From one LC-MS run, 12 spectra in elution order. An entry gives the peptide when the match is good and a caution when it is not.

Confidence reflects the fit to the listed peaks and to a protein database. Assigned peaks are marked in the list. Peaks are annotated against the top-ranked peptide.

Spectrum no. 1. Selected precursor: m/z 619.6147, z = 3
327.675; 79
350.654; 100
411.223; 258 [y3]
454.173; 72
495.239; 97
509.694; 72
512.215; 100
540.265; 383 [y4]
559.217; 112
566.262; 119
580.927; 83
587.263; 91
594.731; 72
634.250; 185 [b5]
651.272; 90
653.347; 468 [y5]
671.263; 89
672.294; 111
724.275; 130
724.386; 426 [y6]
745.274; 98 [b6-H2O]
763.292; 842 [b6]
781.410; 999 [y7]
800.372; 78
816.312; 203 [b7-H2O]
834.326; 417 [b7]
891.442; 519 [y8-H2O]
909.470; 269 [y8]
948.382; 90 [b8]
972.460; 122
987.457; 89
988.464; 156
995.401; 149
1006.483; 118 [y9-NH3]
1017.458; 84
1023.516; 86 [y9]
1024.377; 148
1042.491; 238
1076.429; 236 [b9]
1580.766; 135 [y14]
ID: M[+15.9949]EKDNEANQGAIETYK, 0.99
Backbone bonds with an ion: 10 of 15
Neutral mass: 1855.822 Da

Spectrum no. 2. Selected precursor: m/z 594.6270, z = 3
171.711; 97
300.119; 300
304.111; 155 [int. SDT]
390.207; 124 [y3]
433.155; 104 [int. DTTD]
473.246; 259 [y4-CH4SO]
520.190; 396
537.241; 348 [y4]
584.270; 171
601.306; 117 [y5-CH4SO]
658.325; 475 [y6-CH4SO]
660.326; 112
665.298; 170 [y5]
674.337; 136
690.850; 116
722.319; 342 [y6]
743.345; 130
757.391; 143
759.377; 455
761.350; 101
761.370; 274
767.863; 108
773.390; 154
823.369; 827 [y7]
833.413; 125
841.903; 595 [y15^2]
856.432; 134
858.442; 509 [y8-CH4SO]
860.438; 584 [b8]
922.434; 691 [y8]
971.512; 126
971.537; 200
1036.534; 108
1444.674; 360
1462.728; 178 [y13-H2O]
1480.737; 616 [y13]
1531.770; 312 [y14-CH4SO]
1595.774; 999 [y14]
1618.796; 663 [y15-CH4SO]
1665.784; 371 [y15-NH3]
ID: VSDTTDKIVTGQM[+15.9949]QSR, 0.99
Backbone bonds with an ion: 9 of 15
Neutral mass: 1780.859 Da

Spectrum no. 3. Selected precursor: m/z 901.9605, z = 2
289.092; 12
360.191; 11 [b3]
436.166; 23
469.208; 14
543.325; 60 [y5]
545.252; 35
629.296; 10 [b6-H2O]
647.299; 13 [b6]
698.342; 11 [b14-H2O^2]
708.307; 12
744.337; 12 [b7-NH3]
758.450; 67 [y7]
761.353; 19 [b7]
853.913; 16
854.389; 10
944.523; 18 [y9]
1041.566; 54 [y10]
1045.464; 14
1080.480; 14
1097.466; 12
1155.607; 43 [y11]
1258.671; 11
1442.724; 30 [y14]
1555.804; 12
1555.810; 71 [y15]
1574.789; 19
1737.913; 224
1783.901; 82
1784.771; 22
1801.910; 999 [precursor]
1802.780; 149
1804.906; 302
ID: VM[+15.9949]LGETNPADSKPGTIR with an M+1 precursor, 0.90
Backbone bonds with an ion: 7 of 16
Neutral mass: 1801.906 Da (M+1 peak)

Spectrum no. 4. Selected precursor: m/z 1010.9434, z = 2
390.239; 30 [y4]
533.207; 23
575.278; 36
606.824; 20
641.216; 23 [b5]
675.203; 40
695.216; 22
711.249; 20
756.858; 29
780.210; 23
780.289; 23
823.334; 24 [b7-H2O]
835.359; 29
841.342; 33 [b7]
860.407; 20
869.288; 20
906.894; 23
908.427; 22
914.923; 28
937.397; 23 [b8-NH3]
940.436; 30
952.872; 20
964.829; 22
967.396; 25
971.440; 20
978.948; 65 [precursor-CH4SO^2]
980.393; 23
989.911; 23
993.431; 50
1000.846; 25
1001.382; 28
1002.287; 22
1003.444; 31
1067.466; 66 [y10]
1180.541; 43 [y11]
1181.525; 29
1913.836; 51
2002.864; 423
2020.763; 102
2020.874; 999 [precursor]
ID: QYM[+15.9949]DSSLIC[+57.0215]TC[+57.0215]QGASGVK, 0.60; anything else, 0.40
Neutral mass: 2019.872 Da

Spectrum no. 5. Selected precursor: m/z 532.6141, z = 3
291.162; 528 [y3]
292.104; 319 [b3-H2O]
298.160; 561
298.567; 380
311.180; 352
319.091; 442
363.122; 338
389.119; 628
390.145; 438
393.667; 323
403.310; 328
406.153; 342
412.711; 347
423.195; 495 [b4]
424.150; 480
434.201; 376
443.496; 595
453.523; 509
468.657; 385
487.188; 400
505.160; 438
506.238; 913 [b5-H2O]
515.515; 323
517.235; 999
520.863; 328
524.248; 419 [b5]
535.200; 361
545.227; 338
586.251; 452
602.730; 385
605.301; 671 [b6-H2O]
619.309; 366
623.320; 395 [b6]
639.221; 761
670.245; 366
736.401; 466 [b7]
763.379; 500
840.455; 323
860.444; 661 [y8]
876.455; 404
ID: GDHITVLNENIVSGK, 0.90
Backbone bonds with an ion: 5 of 14
Neutral mass: 1594.820 Da

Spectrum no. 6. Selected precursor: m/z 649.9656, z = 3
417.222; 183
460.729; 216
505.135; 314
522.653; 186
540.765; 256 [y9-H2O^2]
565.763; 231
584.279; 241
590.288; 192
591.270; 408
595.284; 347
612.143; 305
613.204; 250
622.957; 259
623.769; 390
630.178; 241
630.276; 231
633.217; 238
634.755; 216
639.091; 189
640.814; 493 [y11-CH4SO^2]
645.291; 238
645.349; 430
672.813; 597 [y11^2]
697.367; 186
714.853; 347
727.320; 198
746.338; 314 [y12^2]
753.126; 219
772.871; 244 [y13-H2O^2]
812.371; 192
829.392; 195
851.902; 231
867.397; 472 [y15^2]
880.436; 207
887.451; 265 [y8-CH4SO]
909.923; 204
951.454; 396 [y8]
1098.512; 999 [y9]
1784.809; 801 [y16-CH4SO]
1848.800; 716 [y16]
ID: VDGNAFVM[+15.9949]FGVM[+15.9949]EDEKK, 0.90
Backbone bonds with an ion: 6 of 16
Neutral mass: 1946.875 Da

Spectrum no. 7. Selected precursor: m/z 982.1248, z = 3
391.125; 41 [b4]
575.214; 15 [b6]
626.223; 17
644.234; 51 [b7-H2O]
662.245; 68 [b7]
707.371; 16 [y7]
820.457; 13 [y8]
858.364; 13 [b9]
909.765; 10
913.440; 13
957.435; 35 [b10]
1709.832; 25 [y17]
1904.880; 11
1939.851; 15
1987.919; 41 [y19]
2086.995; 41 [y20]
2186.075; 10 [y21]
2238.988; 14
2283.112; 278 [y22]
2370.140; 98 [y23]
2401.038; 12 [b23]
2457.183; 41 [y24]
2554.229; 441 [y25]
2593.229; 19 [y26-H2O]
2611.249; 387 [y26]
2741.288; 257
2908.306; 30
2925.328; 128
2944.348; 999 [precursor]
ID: SDMGPSSPVVYDTGDKDSTANLYGPSVGK, 0.90
Backbone bonds with an ion: 12 of 28
Neutral mass: 2943.353 Da

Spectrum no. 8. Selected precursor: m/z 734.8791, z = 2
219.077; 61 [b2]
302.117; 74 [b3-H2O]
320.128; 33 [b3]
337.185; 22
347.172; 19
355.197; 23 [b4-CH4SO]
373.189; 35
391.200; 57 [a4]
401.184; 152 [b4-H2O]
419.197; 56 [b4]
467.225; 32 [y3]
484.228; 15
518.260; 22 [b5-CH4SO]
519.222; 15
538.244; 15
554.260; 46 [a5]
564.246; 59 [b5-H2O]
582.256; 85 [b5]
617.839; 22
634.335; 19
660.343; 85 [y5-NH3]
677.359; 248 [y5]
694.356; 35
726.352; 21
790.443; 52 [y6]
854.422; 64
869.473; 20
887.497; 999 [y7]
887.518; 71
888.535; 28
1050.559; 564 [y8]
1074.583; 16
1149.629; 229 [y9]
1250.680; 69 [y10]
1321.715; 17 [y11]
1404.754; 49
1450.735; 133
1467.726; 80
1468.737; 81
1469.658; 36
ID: M[+15.9949]ATVYPLPIYER, 0.99
Backbone bonds with an ion: 8 of 11
Neutral mass: 1467.744 Da

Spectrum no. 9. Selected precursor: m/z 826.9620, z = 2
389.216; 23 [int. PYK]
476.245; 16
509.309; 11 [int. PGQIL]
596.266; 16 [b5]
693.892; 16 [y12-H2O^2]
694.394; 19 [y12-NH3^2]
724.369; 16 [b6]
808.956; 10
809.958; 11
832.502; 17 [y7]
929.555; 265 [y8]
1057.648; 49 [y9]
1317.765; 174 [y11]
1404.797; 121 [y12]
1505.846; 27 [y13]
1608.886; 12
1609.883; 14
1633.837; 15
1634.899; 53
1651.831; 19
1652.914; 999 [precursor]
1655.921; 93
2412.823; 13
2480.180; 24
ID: FTSPYKPGQILVFR, 0.90
Backbone bonds with an ion: 6 of 13
Protein: Complement factor H-like isoform X1 (LOC109046645, A0A9Q9VNF0)
Neutral mass: 1651.909 Da

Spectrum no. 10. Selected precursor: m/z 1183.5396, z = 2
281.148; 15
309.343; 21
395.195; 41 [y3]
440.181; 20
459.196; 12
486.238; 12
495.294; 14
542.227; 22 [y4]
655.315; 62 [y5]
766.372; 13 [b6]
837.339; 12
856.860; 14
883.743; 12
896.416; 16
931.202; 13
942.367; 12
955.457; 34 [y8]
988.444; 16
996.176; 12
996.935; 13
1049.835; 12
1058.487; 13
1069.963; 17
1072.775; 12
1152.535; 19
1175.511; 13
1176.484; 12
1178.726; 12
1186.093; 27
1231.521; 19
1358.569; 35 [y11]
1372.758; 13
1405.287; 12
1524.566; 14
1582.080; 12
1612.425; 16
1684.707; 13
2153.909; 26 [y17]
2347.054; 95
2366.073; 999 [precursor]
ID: VLYFENELQDC[+57.0215]NSVLM[+15.9949]M[+15.9949]TK, 0.90
Backbone bonds with an ion: 7 of 18
Neutral mass: 2365.065 Da

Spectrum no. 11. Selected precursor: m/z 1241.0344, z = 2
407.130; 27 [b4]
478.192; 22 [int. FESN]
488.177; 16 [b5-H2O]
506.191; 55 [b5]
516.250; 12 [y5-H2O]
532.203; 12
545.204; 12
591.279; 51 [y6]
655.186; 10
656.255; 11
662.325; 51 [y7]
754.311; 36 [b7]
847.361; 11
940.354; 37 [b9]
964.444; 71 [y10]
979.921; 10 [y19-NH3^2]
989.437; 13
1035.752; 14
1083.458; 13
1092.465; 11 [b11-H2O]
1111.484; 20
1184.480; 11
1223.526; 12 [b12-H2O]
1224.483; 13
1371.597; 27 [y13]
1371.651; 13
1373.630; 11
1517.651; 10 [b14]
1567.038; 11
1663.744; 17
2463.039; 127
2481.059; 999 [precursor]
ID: DSM[+15.9949]GVFTDAGLMFESNTAGGTNSR, 0.90
Backbone bonds with an ion: 8 of 23
Protein: Complement C3-like (LOC109052108, A0A9Q9YH83)
Neutral mass: 2480.054 Da

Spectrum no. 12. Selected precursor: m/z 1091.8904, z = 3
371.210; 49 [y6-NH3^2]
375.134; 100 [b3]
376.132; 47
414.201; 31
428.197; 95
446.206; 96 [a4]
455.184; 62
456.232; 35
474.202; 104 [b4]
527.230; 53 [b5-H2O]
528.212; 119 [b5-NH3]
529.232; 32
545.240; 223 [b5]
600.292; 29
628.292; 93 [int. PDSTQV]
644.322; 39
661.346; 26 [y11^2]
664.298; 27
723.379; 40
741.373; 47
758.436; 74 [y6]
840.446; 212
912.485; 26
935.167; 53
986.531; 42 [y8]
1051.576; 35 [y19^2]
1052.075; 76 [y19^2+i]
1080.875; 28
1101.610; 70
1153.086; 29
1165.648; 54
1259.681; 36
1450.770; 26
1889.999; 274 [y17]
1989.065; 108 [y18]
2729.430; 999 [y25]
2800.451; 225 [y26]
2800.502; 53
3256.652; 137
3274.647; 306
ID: EMNVAPDSTQVLVPGLMVATAYEVHVYALR, 0.90
Backbone bonds with an ion: 9 of 29
Neutral mass: 3272.649 Da

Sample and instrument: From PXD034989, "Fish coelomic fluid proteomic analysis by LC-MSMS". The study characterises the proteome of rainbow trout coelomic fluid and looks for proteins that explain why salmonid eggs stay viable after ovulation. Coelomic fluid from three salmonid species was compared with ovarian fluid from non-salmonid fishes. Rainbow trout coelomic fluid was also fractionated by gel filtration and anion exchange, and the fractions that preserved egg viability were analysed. Whole fluids stacked on NuPAGE gel and in-gel trypsin digested; HPLC fractions digested in solution. nanoLC on Aurora C18 column with 120 min (fluids) or 40 min (fractions) gradient, timsTOF Pro PASEF DDA. Cleaved with trypsin. Mass spectrometer used: timsTOF Pro.